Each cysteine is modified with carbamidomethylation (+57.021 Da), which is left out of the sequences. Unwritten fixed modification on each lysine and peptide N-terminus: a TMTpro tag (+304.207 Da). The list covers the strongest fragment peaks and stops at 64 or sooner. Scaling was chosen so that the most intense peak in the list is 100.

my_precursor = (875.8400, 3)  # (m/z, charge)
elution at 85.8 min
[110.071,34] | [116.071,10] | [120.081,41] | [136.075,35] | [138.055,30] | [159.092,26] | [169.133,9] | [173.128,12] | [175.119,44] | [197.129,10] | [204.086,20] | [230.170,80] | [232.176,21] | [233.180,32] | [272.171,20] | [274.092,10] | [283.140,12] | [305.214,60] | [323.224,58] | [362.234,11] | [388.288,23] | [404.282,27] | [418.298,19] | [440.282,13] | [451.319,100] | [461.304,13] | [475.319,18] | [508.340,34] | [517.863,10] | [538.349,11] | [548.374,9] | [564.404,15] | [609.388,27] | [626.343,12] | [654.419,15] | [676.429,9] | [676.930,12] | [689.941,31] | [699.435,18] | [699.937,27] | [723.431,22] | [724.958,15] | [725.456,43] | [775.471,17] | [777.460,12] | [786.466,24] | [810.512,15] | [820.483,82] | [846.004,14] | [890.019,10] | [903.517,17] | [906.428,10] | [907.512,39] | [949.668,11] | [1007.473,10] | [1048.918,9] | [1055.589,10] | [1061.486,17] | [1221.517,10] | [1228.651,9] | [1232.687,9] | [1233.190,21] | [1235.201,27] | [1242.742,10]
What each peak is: none made
Assignment: no peptide assigned
Precursor neutral mass: 2624.498 Da

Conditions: Sample from Homo sapiens. Proteolysis: trypsin. Recorded with HCD fragmentation (instrument: Orbitrap Exploris 480).